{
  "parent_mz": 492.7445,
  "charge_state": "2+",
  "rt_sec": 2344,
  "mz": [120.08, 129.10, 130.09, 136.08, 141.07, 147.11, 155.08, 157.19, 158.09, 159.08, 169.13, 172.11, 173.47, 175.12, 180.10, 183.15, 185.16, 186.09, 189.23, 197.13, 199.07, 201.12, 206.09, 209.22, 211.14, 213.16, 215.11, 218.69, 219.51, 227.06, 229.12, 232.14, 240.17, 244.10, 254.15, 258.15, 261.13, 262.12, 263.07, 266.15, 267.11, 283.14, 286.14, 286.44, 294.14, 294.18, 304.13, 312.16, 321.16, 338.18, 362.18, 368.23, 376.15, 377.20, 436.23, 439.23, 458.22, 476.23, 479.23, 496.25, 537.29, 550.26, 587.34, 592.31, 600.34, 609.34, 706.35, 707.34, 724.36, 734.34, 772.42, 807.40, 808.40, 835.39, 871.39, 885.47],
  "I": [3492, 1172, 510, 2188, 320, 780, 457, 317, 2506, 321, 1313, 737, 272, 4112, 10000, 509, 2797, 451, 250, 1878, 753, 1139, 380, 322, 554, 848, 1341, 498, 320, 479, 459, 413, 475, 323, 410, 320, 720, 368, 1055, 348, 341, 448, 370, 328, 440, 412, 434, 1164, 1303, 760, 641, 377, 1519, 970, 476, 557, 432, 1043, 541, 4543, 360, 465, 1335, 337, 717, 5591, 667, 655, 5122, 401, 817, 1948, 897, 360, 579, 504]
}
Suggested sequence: LM(ox)DLGTYR
Est. probability: 0.99
Molecular formula: C42H69N11O14S; Calculated monoisotopic mass: 983.4746 Da; Taxon: Proteus mirabilis; Observed mass: 983.474 Da; Residues the ladder does not order: none
Labelled peaks:
mz,ion
175.12,y1
338.18,y2
439.23,y3
496.25,y4
609.34,y5
724.36,y6
871.39,y7
261.13,b2
376.15,b3
158.09,y1-NH3
321.16,y2-NH3
479.23,y4-NH3
592.31,y5-NH3
706.35,y6-H2O
707.34,y6-NH3
807.40,y7-CH4SO
197.13,b2-CH4SO
312.16,b3-CH4SO
286.14,int DLG
136.08,imm(Y)

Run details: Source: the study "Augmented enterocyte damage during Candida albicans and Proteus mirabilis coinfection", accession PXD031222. Species listed for the study: Candida albicans and Proteus mirabilis HI4320. Conditions of this sample: strain: HI4320; medium: KBM cell culture medium; treatment: none (unconditioned medium); time: 5 h. The proteins had been digested by trypsin. What were the spectra measured on? Q Exactive HF.